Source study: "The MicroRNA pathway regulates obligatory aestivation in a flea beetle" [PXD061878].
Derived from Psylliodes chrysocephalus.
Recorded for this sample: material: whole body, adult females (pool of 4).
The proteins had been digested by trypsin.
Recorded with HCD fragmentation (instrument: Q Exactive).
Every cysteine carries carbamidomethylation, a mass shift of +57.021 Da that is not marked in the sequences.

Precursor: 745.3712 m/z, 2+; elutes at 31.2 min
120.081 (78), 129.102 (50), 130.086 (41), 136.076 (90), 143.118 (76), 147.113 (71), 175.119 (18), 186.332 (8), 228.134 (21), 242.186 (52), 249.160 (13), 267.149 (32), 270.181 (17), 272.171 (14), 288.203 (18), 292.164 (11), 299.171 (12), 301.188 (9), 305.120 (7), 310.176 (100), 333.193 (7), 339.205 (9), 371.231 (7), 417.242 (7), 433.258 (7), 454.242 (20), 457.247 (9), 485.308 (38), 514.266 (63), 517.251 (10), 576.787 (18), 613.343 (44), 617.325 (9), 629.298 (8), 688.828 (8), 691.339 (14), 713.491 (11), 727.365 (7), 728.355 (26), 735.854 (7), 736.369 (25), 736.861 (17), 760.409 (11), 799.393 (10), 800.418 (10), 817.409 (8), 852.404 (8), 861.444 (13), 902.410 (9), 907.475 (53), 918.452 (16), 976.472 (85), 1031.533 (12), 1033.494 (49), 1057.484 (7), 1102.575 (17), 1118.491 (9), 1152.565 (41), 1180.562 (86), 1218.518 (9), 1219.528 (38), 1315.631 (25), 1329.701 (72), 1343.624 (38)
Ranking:
#1 IYREEGLN[Deamidated]GFYK [high]
Modified residues: deamidation on N8 | Elemental formula: C69H100N16O21 | Monoisotopic mass: 1488.7249 Da | Precursor mass error: +2.0 ppm | Explained intensity: 56% | Cleavages seen: 8 of 11 | Source protein: Phosphate carrier protein, mitochondrial (PSYICH_LOCUS10492, A0A9P0CVK1) | Residues: 203-214 | Species: Psylliodes chrysocephalus | Measured neutral mass: 1488.728 Da
Ions assigned:
147.113  y1
310.176  y2
457.247  y3
514.266  y4
629.298  y5
799.393  y7
1057.484  y9
688.828  y11++
433.258  b3
691.339  b5
861.444  b7
976.472  b8
1033.494  b9
517.251  b9++
1180.562  b10
1343.624  b11
129.102  y1-H2O
130.086  y1-NH3
292.164  y2-H2O
249.160  a2
1152.565  a10
1315.631  a11
736.369  p-H2O++
736.861  p-NH3++
120.081  imm F
136.076  imm Y